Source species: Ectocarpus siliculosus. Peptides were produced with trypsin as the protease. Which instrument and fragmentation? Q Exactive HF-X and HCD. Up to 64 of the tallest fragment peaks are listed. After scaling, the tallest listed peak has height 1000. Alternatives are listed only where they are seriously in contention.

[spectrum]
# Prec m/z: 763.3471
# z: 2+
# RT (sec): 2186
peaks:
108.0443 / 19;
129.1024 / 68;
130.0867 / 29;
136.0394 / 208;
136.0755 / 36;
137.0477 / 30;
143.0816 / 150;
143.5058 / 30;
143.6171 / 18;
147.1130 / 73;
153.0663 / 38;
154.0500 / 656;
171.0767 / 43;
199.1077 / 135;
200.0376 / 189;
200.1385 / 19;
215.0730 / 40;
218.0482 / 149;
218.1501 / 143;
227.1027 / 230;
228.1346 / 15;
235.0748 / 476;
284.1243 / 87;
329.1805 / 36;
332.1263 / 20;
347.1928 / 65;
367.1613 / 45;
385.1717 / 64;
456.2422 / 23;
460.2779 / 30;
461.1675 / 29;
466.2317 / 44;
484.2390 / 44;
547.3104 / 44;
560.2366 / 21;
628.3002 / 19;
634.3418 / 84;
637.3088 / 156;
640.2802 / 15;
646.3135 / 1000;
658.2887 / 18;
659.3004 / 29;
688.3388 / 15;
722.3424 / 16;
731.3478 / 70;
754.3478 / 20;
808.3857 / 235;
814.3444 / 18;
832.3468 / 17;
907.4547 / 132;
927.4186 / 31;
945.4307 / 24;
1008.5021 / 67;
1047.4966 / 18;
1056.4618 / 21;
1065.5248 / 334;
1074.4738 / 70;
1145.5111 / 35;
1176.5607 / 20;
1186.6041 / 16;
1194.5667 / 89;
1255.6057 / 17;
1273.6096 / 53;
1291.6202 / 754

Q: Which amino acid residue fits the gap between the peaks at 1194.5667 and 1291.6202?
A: Delta = 97.0535; match: proline (P) (residue mass 97.0528).

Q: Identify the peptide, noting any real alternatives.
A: SM(ox)PEGTVC(pam)SSIEAK
Confidence: probable

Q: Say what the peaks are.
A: {"147.1130": "y1", "218.1501": "y2", "347.1928": "y3", "460.2779": "y4", "547.3104": "y5", "634.3418": "y6", "808.3857": "y7", "907.4547": "y8", "1008.5021": "y9", "1065.5248": "y10", "1194.5667": "y11", "1291.6202": "y12", "646.3135": "y12++", "235.0748": "b2", "332.1263": "b3", "461.1675": "b4", "129.1024": "y1-H2O", "130.0867": "y1-NH3", "200.1385": "y2-H2O", "329.1805": "y3-H2O", "1176.5607": "y11-H2O", "1273.6096": "y12-H2O", "637.3088": "y12-H2O++", "171.0767": "b2-CH4SO", "731.3478": "precursor-CH4SO++", "754.3478": "precursor-H2O++", "199.1077": "int PE-CO", "227.1027": "int PE", "284.1243": "int PEG", "385.1717": "int PEGT", "484.2390": "int PEGTV", "658.2887": "int PEGTVC(pam)"}

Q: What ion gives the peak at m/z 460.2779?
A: m/z 460.2779 is due to y4, that is, the last 4 residues (IEAK), charge 1+.